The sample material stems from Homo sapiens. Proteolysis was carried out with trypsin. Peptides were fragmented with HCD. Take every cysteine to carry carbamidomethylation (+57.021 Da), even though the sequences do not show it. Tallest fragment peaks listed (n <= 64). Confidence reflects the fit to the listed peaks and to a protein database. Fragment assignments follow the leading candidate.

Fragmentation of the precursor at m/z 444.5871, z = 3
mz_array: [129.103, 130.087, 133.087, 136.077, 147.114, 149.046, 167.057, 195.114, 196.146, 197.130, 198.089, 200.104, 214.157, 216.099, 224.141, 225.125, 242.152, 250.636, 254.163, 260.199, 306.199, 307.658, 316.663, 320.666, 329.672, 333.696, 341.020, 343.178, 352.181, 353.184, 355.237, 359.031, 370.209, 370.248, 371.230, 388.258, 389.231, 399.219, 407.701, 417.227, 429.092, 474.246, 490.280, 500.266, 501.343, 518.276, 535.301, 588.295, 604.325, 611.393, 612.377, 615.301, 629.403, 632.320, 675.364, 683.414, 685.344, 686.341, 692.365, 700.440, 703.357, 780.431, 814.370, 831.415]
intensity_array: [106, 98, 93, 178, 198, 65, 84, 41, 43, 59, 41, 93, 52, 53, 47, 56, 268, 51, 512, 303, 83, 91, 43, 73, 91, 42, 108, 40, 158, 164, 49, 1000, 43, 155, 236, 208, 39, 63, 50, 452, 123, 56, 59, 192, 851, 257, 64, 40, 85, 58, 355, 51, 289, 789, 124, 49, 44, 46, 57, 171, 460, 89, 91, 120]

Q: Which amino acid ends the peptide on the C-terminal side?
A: K (lysine).

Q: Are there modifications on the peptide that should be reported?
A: Negative.

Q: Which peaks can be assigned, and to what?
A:
y1 +K 147.114
y2 +I 260.199
y3 +Q 388.258
y4 +I 501.343
y5 +Q 629.403
y6 +A 700.440
b2 +RP 254.163
b3 +Y 417.227
b4 +T 518.276
b5 +N 632.320
b5²⁺ 316.663
b6 +A 703.357
b6²⁺ 352.181
b7 +Q 831.415
y1-H2O 129.103
y1-NH3 130.087
y3-H2O 370.248
y3-NH3 371.230
y5-NH3 612.377
y6-NH3 683.414
b3-H2O 399.219
b4-H2O 500.266
b4-H2O²⁺ 250.636
b5-H2O²⁺ 307.658
b6-H2O 685.344
b6-H2O²⁺ 343.178
b7-NH3²⁺ 407.701
a3 389.231
a4 490.280
a5 604.325
a6 675.364
int. TN-H2O 198.089
int. AQ 200.104
int. QI-CO 214.157
int. TN 216.099
int. QI 242.152
int. IQI 355.237
int. QIQ 370.209
Imm-Y 136.077

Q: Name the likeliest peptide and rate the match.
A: RPYTNAQIQIK (0.99)

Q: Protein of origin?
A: Cell division cycle 7-related protein kinase (CDC7, O00311), residues 258 to 268.

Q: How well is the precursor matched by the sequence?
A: The error is +2.8 ppm, given a calculated m/z of 444.5859.

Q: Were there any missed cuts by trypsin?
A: No missed cleavages.